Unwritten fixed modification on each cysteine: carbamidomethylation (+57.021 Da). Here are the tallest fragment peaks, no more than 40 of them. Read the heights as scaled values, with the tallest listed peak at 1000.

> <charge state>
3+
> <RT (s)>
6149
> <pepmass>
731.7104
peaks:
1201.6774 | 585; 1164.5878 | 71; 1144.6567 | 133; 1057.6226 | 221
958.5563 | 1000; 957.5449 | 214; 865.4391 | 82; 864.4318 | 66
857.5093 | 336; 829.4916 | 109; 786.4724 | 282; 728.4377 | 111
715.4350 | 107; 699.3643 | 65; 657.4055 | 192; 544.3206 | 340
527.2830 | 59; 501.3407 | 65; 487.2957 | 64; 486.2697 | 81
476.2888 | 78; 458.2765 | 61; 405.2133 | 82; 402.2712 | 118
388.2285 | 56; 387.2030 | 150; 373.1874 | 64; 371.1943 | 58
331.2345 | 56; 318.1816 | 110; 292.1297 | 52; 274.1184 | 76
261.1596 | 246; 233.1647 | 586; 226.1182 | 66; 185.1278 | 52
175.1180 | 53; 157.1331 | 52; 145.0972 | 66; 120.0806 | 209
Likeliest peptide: TAGDTW(kyn)AITESVGATALGVAAAR
Confidence: long shot, 30%
Measured neutral mass: 2192.109 Da
What each peak is: 175.1180 = y1, 388.2285 = y4, 487.2957 = y5, 544.3206 = y6, 657.4055 = y7, 728.4377 = y8, 829.4916 = y9, 957.5449 = y11, 145.0972 = a2

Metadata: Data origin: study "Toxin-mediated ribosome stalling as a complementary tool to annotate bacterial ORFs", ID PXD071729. Sample organism: Mycobacterium tuberculosis H37Rv. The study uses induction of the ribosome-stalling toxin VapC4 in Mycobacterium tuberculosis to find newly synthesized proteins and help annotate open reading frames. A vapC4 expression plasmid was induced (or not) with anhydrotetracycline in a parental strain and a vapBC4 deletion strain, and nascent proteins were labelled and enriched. Digest: trypsin. Data acquired on Orbitrap Eclipse.